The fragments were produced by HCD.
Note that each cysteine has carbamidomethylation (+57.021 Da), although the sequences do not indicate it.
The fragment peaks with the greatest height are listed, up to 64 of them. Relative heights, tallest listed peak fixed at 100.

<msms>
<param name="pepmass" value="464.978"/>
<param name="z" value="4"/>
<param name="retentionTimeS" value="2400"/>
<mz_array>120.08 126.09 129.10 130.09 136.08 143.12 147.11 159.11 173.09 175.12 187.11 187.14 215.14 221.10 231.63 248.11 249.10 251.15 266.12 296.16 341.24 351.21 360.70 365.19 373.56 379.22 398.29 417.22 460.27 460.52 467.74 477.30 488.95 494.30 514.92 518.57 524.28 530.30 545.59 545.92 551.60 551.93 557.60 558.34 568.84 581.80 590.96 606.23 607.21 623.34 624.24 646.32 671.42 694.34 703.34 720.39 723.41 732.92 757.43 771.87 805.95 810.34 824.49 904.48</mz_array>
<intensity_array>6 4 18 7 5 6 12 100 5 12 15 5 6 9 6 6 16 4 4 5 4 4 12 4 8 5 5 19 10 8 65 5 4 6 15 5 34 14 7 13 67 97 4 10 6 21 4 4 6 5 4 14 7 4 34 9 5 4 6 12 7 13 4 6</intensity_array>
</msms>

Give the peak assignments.
159.11	a2
175.12	y1
187.11	b2
187.14	int IT-CO
215.14	int IT
231.63	y3++
266.12	int QH
296.16	y4++
365.19	int VQH
417.22	y6++
467.74	y7++
514.92	y12+++
524.28	y8++
557.60	y13+++
581.80	y9++
646.32	y10++
694.34	y11-H2O++
703.34	y11++
771.87	y12++
810.34	b7

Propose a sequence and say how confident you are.
SVQHNEDITLEEMRR (confident, 99%)

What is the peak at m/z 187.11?
The ion b2 accounts for m/z 187.11: the first 2 residues (SV), charge 1+.

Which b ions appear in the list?
b2 and b7.

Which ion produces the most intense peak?
m/z 159.11 is identified as a2, representing the first 2 residues (SV), charge 1+, minus CO.

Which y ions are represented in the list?
y1, y3, y4, y6, y7, y8, y9, y10, y11, y12 and y13.